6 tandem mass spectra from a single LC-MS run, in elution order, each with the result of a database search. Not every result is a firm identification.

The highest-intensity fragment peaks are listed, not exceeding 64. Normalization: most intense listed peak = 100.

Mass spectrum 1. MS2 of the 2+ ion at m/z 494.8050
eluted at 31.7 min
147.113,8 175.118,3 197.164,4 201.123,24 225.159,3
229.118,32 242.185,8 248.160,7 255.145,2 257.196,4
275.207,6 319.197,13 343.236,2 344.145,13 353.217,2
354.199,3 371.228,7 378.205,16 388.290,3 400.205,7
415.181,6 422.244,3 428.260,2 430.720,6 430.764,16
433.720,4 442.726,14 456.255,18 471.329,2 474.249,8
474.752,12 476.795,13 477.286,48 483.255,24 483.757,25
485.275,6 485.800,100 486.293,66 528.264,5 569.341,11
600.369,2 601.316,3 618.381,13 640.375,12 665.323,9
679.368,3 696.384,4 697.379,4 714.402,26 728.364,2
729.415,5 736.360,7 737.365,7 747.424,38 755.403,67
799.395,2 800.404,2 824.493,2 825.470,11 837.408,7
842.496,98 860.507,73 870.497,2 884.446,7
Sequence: KLEETLKK
Certainty: 0.80
Neutral mass: 987.595 Da
Explained peaks: 147.113 is y1+; 275.207 is y2+; 388.290 is y3+; 618.381 is y5+; 747.424 is y6+; 860.507 is y7+; 242.185 is b2+; 371.228 is b3+; 601.316 is b5+; 714.402 is b6+; 842.496 is b7+; 257.196 is y2-H2O+; 471.329 is y4-H2O+; 600.369 is y5-H2O+; 729.415 is y6-H2O+; 422.244 is y7-NH3++; 225.159 is b2-NH3+; 353.217 is b3-H2O+; 354.199 is b3-NH3+; 697.379 is b6-NH3+; 824.493 is b7-H2O+; 825.470 is b7-NH3+; 343.236 is a3+; 485.800 is prec-H2O++; 486.293 is prec-NH3++

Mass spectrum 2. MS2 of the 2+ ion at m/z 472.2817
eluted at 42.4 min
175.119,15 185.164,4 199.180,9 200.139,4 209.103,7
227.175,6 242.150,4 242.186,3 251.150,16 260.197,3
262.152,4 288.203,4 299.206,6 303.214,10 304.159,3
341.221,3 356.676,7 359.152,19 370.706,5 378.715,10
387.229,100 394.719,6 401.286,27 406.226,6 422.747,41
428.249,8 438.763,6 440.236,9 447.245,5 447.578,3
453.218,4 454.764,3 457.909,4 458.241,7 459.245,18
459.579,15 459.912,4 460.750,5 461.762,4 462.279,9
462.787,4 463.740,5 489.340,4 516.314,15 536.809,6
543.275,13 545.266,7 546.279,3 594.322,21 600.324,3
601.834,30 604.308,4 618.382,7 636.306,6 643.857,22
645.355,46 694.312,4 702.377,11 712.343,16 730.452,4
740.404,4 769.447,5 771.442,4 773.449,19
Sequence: VAKEDLLR
Certainty: 0.95
Mods: none; Neutral mass: 942.549 Da
Explained peaks: 175.119 is y1+; 288.203 is y2+; 401.286 is y3+; 516.314 is y4+; 645.355 is y5+; 773.449 is y6+; 387.229 is y6++; 422.747 is y7++; 299.206 is b3+; 428.249 is b4+; 543.275 is b5+; 769.447 is b7+; 378.715 is y6-NH3++; 199.180 is LL-CO internal; 200.139 is AK internal; 227.175 is LL internal

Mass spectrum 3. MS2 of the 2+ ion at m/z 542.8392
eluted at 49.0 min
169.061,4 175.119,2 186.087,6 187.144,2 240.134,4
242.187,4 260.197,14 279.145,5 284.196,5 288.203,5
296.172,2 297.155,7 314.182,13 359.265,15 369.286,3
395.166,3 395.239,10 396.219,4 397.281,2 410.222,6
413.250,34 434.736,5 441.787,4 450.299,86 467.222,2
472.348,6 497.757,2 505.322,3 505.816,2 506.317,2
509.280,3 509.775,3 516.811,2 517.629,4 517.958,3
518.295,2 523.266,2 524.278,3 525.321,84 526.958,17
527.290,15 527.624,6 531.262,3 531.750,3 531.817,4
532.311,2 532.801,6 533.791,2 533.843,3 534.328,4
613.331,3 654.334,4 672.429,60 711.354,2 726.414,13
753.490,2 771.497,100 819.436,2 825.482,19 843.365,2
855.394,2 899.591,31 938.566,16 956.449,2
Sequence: GQKVEAIVLK
Certainty: 0.95
Mods: none; Neutral mass: 1083.664 Da
Explained peaks: 260.197 is y2+; 359.265 is y3+; 472.348 is y4+; 672.429 is y6+; 771.497 is y7+; 899.591 is y8+; 450.299 is y8++; 186.087 is b2+; 314.182 is b3+; 413.250 is b4+; 613.331 is b6+; 726.414 is b7+; 825.482 is b8+; 938.566 is b9+; 242.187 is y2-H2O+; 753.490 is y7-H2O+; 441.787 is y8-NH3++; 505.322 is y9-H2O++; 505.816 is y9-NH3++; 169.061 is b2-NH3+; 296.172 is b3-H2O+; 297.155 is b3-NH3+; 395.239 is b4-H2O+; 524.278 is b5-H2O+; 534.328 is prec-NH3++; 284.196 is AIV internal; 397.281 is AIVL internal; 506.317 is y9-NH3++ isotope

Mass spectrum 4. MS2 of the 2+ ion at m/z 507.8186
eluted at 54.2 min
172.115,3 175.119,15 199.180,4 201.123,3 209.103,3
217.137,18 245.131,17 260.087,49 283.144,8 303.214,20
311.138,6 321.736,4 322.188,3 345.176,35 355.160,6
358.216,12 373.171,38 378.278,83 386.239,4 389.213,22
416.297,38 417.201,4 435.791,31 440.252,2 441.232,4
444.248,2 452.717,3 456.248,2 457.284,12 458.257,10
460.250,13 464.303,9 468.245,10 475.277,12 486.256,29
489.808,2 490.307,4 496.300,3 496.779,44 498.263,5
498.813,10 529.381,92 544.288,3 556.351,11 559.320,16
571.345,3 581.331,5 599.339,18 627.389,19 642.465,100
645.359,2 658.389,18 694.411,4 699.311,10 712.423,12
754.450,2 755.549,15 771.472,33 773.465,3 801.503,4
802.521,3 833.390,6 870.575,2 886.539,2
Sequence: EKDIIIKR
Certainty: 0.80
Neutral mass: 1013.623 Da
Explained peaks: 175.119 is y1+; 303.214 is y2+; 416.297 is y3+; 529.381 is y4+; 642.465 is y5+; 321.736 is y5++; 373.171 is b3+; 486.256 is b4+; 599.339 is b5+; 712.423 is b6+; 355.160 is b3-H2O+; 468.245 is b4-H2O+; 581.331 is b5-H2O+; 694.411 is b6-H2O+; 345.176 is a3+; 458.257 is a4+; 571.345 is a5+; 498.813 is prec-H2O++

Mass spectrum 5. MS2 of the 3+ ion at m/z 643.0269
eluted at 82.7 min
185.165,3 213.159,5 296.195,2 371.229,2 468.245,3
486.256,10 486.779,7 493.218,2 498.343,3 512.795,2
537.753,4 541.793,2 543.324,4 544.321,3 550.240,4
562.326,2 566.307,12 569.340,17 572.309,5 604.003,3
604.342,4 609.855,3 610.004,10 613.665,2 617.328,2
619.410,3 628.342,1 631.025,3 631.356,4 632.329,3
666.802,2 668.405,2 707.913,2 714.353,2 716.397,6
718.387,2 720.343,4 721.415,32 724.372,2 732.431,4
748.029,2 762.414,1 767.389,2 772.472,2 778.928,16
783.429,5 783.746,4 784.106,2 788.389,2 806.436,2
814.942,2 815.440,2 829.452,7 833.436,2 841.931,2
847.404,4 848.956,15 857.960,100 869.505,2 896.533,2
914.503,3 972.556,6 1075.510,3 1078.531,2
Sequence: VLGTDPMTDIAVIKINAR
Certainty: 0.90
Mods: none; Neutral mass: 1926.059 Da
Explained peaks: 721.415 is y13++; 778.928 is y14++; 829.452 is y15++; 857.960 is y16++; 572.309 is y16+++; 914.503 is y17++; 610.004 is y17+++; 213.159 is b2+; 371.229 is b4+; 486.256 is b5+; 714.353 is b7+; 848.956 is y16-H2O++; 468.245 is b5-H2O+; 185.165 is a2+

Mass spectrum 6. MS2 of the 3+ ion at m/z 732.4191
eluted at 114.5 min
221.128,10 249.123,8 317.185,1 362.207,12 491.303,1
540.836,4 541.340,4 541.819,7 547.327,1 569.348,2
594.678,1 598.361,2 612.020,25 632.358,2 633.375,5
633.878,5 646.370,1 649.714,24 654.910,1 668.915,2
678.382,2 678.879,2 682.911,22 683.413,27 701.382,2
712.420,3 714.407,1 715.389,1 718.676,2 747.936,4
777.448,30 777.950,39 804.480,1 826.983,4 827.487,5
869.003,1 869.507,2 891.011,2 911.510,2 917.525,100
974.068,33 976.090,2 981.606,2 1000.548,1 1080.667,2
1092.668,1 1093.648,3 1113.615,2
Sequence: not identified
Neutral mass: 2194.235 Da

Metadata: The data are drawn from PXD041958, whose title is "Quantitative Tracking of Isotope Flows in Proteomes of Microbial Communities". The study develops a proteomic stable isotope probing method that identifies and quantifies 15N incorporation into thousands of proteins from microbial community samples. It was validated with acid mine drainage biofilm standards of known 15N enrichment and then used to follow 15N flow from established into regrowing biofilms over time. These runs are repeat injections of one dynamic SIP sample at the first time point. Sample details: organism: acid mine drainage microbial community; material: biofilm; time: time point 0; setting: laboratory bioreactor, 40 °C, aerobic. Digested with trypsin. The measurements used LTQ Orbitrap Velos as the mass spectrometer and CID for fragmentation.